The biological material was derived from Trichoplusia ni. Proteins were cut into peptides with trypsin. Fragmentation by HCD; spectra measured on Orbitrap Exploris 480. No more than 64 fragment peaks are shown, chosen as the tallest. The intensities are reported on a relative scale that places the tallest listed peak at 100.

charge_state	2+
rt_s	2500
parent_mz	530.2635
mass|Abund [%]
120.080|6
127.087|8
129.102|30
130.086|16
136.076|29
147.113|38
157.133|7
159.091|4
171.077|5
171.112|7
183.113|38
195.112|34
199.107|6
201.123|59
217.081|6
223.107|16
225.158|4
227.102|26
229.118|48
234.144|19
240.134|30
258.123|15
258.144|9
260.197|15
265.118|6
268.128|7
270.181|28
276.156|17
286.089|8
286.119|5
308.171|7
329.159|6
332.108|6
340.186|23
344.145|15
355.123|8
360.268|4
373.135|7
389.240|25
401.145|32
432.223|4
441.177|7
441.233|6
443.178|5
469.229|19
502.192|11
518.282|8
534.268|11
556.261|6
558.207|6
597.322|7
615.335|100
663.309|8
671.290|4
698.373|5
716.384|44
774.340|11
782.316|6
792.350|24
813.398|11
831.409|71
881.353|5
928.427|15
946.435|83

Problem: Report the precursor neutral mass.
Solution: By the relation M = (m/z − 1.00728) × 2, M is 1058.512 Da.

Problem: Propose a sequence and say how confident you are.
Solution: LDDTPELEK
How sure: 99%
Could also be: none

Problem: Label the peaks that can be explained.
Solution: 129.102 -> y1-H2O | 130.086 -> y1-NH3 | 147.113 -> y1 | 171.112 -> internal TP-CO | 199.107 -> internal TP | 201.123 -> a2 | 217.081 -> internal DT | 227.102 -> internal PE | 229.118 -> b2 | 258.144 -> y2-H2O | 276.156 -> y2 | 308.171 -> y5++ | 332.108 -> internal DDT | 340.186 -> internal PEL | 344.145 -> b3 | 389.240 -> y3 | 441.233 -> internal TPEL | 443.178 -> internal DTPE | 469.229 -> internal PELE | 518.282 -> y4 | 597.322 -> y5-H2O | 615.335 -> y5 | 671.290 -> b6 | 698.373 -> y6-H2O | 716.384 -> y6 | 813.398 -> y7-H2O | 831.409 -> y7 | 928.427 -> y8-H2O | 946.435 -> y8